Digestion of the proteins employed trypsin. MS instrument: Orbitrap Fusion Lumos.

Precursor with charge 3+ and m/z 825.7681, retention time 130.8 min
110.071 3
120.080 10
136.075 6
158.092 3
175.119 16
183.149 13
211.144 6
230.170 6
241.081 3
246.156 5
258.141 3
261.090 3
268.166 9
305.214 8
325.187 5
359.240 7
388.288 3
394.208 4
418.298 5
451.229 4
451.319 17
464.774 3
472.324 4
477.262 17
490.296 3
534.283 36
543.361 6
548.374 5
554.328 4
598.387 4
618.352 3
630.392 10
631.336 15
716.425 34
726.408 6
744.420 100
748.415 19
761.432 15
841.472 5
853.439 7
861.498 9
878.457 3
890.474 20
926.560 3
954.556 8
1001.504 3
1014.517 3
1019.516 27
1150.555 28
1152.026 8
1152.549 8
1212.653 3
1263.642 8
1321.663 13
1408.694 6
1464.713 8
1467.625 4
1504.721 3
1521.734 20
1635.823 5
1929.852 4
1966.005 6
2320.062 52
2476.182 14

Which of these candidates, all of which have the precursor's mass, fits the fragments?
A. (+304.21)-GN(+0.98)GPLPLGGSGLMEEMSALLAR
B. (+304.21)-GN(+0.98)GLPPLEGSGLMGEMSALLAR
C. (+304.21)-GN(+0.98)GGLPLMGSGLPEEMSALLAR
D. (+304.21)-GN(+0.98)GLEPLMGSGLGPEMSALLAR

Answer: A

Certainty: 0.98
Identified fragments:
* 744.420 = b5
* 534.283 = b3
* 716.425 = a5
* 1150.555 = y10
* 1019.516 = y9
* 1521.734 = y15
* 890.474 = y8
* 477.262 = b2
* 175.119 = y1
* 761.432 = y7
* 631.336 = b4
* 183.149 = PL-28 internal
* 630.392 = y6
* 268.166 = GPL internal
* 954.556 = b7
* 1464.713 = y14
* 305.214 = cleaved tag
* 1263.642 = y11
* 359.240 = y3
* 726.408 = b5-18
* 211.144 = PL internal
* 543.361 = y5
* 325.187 = PLGG internal
* 841.472 = b6
* 246.156 = y2
* 472.324 = y4
* 1212.653 = b11
* 261.090 = ME internal
* 1001.504 = y9-18
* 1504.721 = y15-17
* 926.560 = a7
* 158.092 = y1-17